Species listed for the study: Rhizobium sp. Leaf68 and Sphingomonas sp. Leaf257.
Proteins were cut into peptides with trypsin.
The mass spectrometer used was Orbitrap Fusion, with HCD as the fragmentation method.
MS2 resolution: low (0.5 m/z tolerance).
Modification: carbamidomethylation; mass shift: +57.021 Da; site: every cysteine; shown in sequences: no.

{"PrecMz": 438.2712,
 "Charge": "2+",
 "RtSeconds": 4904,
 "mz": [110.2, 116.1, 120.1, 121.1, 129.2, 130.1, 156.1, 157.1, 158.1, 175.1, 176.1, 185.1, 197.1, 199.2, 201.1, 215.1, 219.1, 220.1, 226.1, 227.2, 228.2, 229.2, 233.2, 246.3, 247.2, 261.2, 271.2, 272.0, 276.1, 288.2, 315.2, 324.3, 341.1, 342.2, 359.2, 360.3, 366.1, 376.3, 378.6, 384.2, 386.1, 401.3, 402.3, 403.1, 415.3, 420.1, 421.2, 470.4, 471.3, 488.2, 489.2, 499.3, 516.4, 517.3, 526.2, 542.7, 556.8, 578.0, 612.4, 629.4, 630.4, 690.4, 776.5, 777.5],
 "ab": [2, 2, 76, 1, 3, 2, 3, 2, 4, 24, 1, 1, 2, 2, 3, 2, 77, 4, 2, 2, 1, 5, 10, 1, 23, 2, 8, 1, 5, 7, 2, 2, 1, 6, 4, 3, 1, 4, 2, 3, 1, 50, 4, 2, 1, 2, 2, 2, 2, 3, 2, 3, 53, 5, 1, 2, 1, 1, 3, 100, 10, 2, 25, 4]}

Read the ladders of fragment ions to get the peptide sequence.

Neutral precursor mass: 874.528 Da, from m/z 438.2712 at charge 2+.

In the y series, reading runs from the C-terminus and begins at water plus a proton (19.018):
y1 175.1: +156.1 = R
y2 288.2: +113.1 = L/I
y3 401.3: +113.1 = L/I
y4 516.4: +115.1 = D
y5 629.4: +113.0 = L/I
y6 776.5: +147.1 = F
Step from the last y ion to MH+: 99.0 = V

b series from the N-terminal end, starting value H+ (1.007):
b2 247.2: +246.2 = possibly D + M, or F + V, or M(+15.99) + V
b3 360.3: +113.1 = L/I

The spectrum matches VFIDILR, whose calculated mass is 874.528 Da. Telling L from I takes more than these masses.

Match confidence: 0.99
Interpreted peaks:
y(5): 629.4
a(2): 219.1
imm. F: 120.1
y(4): 516.4
y(3): 401.3
y(6): 776.5
y(1): 175.1
b(2): 247.2
y(5) isotope: 630.4
y(2)-17: 271.2
y(2): 288.2
b(3)-18: 342.2
y(4) isotope: 517.3
b(2)-18: 229.2
y(3) isotope: 402.3
y(1)-17: 158.1
y(6) isotope: 777.5
y(3)-17: 384.2
y(4)-17: 499.3
y(5)-17: 612.4
b(3): 360.3